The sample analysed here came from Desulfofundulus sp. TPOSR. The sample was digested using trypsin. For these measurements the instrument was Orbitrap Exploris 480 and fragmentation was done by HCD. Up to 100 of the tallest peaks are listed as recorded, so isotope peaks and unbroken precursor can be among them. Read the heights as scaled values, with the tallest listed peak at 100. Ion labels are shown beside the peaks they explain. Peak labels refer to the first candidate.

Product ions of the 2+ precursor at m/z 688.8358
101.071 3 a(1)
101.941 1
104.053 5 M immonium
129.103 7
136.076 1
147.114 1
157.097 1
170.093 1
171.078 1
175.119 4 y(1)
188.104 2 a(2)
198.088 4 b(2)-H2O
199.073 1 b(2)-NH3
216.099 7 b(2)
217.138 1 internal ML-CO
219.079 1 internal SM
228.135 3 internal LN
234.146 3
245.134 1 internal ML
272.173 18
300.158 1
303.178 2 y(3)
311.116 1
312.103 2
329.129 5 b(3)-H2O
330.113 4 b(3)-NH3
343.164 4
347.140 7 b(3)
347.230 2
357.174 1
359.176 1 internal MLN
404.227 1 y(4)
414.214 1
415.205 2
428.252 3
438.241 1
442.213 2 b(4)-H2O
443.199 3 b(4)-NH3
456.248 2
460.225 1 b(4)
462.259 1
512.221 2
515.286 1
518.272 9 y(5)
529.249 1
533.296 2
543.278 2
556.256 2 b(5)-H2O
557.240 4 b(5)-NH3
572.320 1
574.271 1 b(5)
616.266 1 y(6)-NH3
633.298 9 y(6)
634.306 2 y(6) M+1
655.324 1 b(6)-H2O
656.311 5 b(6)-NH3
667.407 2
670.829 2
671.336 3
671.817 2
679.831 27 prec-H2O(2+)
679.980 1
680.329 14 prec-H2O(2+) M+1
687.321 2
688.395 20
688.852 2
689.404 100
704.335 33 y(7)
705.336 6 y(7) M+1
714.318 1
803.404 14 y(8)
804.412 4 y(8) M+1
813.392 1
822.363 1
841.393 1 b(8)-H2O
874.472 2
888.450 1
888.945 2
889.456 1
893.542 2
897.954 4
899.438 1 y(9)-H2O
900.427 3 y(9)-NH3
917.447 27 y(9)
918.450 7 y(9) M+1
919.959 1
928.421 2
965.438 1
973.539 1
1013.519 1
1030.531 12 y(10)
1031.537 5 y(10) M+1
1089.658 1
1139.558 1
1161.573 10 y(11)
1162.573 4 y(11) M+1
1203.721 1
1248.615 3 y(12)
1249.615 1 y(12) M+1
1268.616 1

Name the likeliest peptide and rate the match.
QSMLNVADNTGAR (confidence 99%)

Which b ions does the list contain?
b2, b3, b4 and b5.

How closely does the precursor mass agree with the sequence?
With a calculated m/z of 688.8330, the error comes to +4.1 ppm.

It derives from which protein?
Large ribosomal subunit protein uL14 (rplN, A0A1M6G8W2, Desulfofundulus thermosubterraneus), residues 5 to 17.

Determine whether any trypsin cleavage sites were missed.
Missed sites: 0.